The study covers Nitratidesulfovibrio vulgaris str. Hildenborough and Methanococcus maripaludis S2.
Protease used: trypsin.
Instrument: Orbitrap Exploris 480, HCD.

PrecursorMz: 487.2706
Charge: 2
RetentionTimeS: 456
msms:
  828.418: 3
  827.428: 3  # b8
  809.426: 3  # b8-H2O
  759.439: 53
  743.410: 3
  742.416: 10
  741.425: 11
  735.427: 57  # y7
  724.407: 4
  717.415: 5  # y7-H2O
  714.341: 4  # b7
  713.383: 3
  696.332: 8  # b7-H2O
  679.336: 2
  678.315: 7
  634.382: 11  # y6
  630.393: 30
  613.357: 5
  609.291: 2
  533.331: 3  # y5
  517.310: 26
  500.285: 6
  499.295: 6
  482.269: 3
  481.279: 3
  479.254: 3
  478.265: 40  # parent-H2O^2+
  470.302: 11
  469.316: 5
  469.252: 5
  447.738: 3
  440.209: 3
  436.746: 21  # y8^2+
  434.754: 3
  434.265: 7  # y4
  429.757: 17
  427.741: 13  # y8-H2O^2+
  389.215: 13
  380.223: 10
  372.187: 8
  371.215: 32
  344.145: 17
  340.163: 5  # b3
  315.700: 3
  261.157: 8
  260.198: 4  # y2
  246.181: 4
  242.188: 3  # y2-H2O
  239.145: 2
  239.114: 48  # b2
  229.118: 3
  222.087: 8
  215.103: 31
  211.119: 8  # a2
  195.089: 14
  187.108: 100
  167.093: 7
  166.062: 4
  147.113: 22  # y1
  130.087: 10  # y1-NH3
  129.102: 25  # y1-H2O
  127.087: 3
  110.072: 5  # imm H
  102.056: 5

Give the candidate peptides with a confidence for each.
THTTVSSIK (almost certain, 99%)
Likely interfering peptide: DVEIKQNK, charge 2, m/z 487.27; its peaks: b2 = 215.103, y2 = 261.157, b3 = 344.145, y3 = 389.215, y4 = 517.310, y5 = 630.393, b6 = 713.383, y6 = 759.439